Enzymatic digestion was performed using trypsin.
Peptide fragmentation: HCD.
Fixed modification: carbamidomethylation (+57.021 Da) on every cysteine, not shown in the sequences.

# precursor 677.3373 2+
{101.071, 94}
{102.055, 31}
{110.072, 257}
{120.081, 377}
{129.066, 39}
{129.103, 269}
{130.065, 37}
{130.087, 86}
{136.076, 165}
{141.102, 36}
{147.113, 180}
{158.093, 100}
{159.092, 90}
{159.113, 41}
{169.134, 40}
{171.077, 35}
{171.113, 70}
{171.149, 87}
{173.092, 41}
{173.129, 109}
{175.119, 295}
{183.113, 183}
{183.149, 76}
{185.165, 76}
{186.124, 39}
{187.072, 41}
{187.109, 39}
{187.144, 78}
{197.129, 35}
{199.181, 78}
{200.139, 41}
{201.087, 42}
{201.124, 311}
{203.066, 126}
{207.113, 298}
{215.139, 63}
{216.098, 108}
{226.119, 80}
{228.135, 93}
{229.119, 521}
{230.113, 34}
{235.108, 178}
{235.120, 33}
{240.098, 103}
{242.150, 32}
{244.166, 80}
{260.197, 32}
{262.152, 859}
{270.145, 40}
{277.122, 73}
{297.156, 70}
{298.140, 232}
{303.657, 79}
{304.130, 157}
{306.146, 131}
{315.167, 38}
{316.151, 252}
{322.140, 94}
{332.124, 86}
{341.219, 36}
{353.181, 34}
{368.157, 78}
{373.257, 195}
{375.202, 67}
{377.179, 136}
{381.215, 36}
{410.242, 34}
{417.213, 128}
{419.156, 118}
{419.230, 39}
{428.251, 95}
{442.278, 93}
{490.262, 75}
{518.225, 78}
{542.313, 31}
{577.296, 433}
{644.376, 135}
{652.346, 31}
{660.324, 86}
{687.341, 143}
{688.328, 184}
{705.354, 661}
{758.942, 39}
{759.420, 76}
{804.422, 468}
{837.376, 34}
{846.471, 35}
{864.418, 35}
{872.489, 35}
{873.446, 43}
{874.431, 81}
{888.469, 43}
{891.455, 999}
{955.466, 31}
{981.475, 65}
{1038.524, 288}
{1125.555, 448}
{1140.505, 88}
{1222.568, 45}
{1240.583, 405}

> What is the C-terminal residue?
R = arginine.

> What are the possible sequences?
IDSFSVQSLDSR
Reliability: high

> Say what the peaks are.
- immonium Q, 101.071
- immonium F, 120.081
- y1-17, 158.093
- SV-28 internal, 159.113
- y1, 175.119
- SV internal, 187.109
- VQ-28 internal, 200.139
- a2, 201.124
- DS internal, 203.066
- SF-28 internal, 207.113
- QS internal, 216.098
- VQ internal, 228.135
- b2, 229.119
- SF internal, 235.108
- y2, 262.152
- SVQ-18 internal, 297.156
- b3-18, 298.140
- SFS-18 internal, 304.130
- SVQ internal, 315.167
- b3, 316.151
- SFS internal, 322.140
- y6(2+), 353.181
- y3, 377.179
- VQSL internal, 428.251
- y4, 490.262
- y5, 577.296
- y6-18, 687.341
- y6-17, 688.328
- y6, 705.354
- y7, 804.422
- b8, 864.418
- y8-18, 873.446
- y8-17, 874.431
- y8, 891.455
- y9, 1038.524
- y10, 1125.555
- y11-18, 1222.568
- y11, 1240.583